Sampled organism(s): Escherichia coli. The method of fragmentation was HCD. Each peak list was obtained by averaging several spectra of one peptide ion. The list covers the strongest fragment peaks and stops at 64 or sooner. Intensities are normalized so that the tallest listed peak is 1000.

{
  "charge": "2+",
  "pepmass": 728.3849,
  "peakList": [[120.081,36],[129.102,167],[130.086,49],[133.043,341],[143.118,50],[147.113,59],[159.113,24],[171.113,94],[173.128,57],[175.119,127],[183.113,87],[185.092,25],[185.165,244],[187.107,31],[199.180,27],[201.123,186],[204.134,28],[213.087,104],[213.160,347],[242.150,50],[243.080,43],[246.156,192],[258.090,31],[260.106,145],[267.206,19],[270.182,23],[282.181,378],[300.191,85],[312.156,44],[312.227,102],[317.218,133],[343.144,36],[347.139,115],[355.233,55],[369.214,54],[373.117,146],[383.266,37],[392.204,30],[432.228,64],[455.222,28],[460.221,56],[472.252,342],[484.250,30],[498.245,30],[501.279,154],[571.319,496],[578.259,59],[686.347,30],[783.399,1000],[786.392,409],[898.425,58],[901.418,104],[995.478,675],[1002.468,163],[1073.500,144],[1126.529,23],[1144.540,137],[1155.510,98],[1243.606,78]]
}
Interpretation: LVVAATDGPMPQTR
Confidence: high
PTMs: none
Elemental formula: C62H106N18O20S
Residues the ladder does not order: L1-V2, G8-M10, P11-T13
Marked peaks:
y1	175.119
y4	501.279
y7	786.392
y8	901.418
y9	1002.468
y10	1073.500
y11	1144.540
y12	1243.606
b2	213.160
b3	312.227
b4	383.266
y4-NH3	484.250
y11-H2O	1126.529
a2	185.165
internal VAA	242.150
internal VVA	270.182